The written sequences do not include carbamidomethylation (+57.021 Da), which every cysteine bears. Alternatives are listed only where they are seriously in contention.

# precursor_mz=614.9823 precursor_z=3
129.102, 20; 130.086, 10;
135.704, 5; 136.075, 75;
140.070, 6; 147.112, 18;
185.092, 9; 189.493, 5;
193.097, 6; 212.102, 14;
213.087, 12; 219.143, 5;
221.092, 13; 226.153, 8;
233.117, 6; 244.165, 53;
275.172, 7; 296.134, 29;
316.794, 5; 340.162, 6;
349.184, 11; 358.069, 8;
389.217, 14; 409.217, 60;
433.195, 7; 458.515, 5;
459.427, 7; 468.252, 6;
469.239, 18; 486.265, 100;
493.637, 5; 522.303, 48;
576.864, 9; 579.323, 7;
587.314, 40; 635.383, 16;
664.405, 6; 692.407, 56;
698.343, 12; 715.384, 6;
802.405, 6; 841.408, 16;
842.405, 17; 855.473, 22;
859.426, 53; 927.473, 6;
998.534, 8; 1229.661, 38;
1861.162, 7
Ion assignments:
y1: 147.112
y2: 275.172
y3: 389.217
y4: 486.265
y5: 587.314
y7: 802.405
y8: 859.426
b3: 296.134
b4: 409.217
b5: 522.303
b6: 635.383
b7: 692.407
b8: 855.473
y1-H2O: 129.102
y1-NH3: 130.086
y4-NH3: 469.239
y6-NH3: 698.343
y6-H2O²⁺: 349.184
y8-H2O: 841.408
y8-NH3: 842.405
internal GY-CO: 193.097
internal PN: 212.102
internal GY: 221.092
internal PNQ: 340.162
Imm-Y: 136.075
Candidate: ASHILIGYEGSQTPNQK
Probability correct: 99%
PTMs: none
Calculated mass: 1841.9272 Da
Share of listed intensity explained: 74%
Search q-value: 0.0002
Residues whose order the peaks leave open: A1-H3, S11-Q12

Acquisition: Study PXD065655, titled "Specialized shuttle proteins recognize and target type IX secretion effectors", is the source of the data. In terms of species, the sample is from Flavobacterium johnsoniae. Digest: trypsin. Spectra were acquired on Q Exactive Plus. Multiply charged fragments may be listed at their singly charged m/z, since the data were charge-deconvoluted.